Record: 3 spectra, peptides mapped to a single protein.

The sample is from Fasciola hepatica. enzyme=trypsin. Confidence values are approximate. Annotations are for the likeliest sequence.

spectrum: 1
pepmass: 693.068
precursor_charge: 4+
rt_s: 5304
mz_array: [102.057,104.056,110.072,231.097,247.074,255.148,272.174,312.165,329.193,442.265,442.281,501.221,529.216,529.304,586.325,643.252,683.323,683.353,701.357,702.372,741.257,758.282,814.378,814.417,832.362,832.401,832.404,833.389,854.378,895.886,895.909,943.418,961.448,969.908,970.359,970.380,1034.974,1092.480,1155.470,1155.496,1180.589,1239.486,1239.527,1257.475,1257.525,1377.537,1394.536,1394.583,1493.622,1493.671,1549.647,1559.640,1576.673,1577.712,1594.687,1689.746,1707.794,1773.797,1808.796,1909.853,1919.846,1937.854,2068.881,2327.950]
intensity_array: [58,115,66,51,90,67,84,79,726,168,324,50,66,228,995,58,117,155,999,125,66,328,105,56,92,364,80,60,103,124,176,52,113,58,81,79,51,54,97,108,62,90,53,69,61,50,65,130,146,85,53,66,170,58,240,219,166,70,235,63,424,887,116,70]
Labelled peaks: immonium H = 110.072, int(TE) = 231.097, int(MD) = 247.074, y2-17 = 255.148, y2 = 272.174, y3-17 = 312.165, y3 = 329.193, y4 = 442.281, a4 = 501.221, b4 = 529.216, y5 = 529.304, y6 = 586.325, b5 = 643.252, y7-18 = 683.353, y7 = 701.357, b6-17 = 741.257, b6 = 758.282, y8-18 = 814.378, y8 = 832.401, b15(2+) = 854.378, b16-18(2+) = 895.909, y9-18 = 943.418, y9 = 961.448, b8 = 970.359, b18(2+) = 1034.974, b19(2+) = 1092.480, b21-18(2+) = 1155.496, b11-18 = 1239.486, b11 = 1257.525, b12-17 = 1377.537, b12 = 1394.583, b13 = 1493.622, b14-18 = 1576.673, b14 = 1594.687, b15-18 = 1689.746, b15 = 1707.794, b16 = 1808.796, b17-18 = 1919.846, b17 = 1937.854, b18 = 2068.881, b21 = 2327.950
Interpretation: NYNHNDPDSSIHVTLTEMDGSLGPR, 99%

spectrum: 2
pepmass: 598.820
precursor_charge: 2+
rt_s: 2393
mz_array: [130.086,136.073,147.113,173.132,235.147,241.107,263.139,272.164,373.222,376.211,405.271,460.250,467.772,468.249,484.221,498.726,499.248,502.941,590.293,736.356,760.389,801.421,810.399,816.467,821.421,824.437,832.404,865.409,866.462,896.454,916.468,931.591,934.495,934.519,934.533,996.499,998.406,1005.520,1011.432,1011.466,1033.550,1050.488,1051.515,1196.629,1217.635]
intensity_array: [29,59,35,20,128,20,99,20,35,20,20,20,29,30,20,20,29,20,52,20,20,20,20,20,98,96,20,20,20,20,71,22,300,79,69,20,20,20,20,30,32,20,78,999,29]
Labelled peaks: y1-17 = 130.086, immonium Y = 136.073, y1 = 147.113, a2 = 235.147, b2 = 263.139, y6 = 821.421, b6 = 824.437, y7 = 934.495, y8 = 1033.550, p = 1196.629
Interpretation: YVLYREPEK, 98%

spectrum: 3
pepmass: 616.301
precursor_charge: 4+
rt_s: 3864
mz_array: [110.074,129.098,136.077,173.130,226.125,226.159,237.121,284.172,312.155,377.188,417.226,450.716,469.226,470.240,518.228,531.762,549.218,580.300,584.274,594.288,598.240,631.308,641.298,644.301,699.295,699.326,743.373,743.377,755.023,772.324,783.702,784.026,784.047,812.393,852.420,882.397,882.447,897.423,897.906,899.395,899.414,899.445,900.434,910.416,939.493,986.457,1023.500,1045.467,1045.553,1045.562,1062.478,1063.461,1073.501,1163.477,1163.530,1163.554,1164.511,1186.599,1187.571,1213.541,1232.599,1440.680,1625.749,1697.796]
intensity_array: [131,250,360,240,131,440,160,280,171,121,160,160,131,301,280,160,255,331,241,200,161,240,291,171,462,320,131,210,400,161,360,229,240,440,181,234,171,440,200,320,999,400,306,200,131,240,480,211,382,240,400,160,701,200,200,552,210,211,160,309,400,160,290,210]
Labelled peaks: immonium H = 110.074, immonium Y = 136.077, a2 = 173.130, y2 = 284.172, b3-18 = 312.155, y4 = 470.240, y5 = 584.274, int(PAGEYL) = 631.308, y6 = 699.295, y21(3+) = 783.702, y7 = 812.393, y8-17 = 882.397, b16(2+) = 882.447, y16(2+) = 897.423, y8 = 899.414, b10 = 1023.500, y9-17 = 1045.467, y9 = 1062.478, y10 = 1163.530, y14 = 1625.749
Interpretation: LSENPKPAGEYLTYSLDNGEHK, 99%

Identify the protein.
Tegumental protein (D915_005062, A0A4E0R6U0).

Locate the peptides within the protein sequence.
NYNHNDPDSSIHVTLTEMDGSLGPR (104-128), LSENPKPAGEYLTYSLDNGEHK (136-157), YVLYREPEK (158-166).

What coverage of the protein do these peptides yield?
In residues: 56 of 174, or 32%.